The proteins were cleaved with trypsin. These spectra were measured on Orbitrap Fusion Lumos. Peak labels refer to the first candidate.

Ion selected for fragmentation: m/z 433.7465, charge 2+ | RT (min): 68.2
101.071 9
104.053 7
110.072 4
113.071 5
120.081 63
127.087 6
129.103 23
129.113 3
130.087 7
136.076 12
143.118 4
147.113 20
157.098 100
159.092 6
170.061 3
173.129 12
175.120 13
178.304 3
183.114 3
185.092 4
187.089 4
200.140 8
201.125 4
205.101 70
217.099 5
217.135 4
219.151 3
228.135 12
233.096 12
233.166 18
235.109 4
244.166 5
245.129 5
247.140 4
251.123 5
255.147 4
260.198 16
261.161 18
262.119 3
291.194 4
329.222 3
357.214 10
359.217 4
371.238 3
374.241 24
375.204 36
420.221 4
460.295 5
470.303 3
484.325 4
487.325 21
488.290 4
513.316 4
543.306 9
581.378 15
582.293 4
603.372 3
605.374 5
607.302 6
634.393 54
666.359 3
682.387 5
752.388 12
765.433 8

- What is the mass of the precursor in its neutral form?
  Evaluating 2 × (m/z − 1.00728) gives 865.478 Da.

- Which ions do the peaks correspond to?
  m/z 147.113: y(1)
m/z 260.198: y(2)
m/z 374.241: y(3)
m/z 487.325: y(4)
m/z 244.166: y(4)^2+
m/z 634.393: y(5)
m/z 765.433: y(6)
m/z 233.096: b(2)
m/z 129.103: y(1)-H2O
m/z 130.087: y(1)-NH3
m/z 357.214: y(3)-NH3
m/z 470.303: y(4)-NH3
m/z 205.101: a(2)
m/z 200.140: LN-CO internal
m/z 228.135: LN internal
m/z 233.166: FL-CO internal
m/z 261.161: FL internal
m/z 375.204: FLN internal
m/z 488.290: FLNL internal
m/z 104.053: immonium M
m/z 120.081: immonium F

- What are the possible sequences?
  TMFLNLK
Match confidence: 0.99

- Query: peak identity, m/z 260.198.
  Peak m/z 260.198 -> y(2): the last 2 residues (LK), charge 1+.

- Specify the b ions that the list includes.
  b2.

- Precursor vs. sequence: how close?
  The error is +6.1 ppm relative to the theoretical m/z of 433.7439.

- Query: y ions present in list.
  y1, y2, y3, y4, y5 and y6.